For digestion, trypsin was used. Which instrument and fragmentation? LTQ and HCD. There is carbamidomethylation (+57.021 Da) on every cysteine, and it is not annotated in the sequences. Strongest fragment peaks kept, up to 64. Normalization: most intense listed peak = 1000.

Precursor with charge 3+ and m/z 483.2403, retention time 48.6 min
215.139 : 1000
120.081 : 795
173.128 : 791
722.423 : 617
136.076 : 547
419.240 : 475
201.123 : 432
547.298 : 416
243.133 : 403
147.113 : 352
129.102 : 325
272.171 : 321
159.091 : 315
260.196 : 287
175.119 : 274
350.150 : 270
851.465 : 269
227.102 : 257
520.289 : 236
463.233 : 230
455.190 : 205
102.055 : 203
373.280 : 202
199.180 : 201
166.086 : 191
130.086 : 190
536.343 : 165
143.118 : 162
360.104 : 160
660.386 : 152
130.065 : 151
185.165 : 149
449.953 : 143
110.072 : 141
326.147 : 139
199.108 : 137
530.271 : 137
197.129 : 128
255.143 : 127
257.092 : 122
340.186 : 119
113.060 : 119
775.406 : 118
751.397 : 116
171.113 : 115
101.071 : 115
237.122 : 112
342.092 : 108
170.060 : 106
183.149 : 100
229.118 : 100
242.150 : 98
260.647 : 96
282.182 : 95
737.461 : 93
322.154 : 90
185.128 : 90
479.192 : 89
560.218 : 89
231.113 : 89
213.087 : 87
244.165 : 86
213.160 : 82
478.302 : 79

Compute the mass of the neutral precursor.
Computed: 1446.699 Da. Method: (m/z − 1.00728) × 3.

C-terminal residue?
Arginine, symbol R.

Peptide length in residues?
12 residues long.

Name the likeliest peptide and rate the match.
SIEDDLDLQFPR
Posterior probability: 99%

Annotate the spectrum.
101.071 is Q immonium, 102.055 is E immonium, 120.081 is F immonium, 173.128 is a2, 175.119 is y1, 201.123 is b2, 255.143 is y2-NH3, 272.171 is y2, 342.092 is EDD-H2O internal, 360.104 is EDD internal, 419.240 is y3, 530.271 is y4-NH3, 547.298 is y4, 560.218 is b5, 660.386 is y5, 775.406 is y6

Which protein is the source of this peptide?
Red chlorophyll catabolite reductase, chloroplastic (RCCR, Q8LDU4), residues 287 to 298.

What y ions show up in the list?
y1, y2, y3, y4, y5 and y6.

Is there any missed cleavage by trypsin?
None present.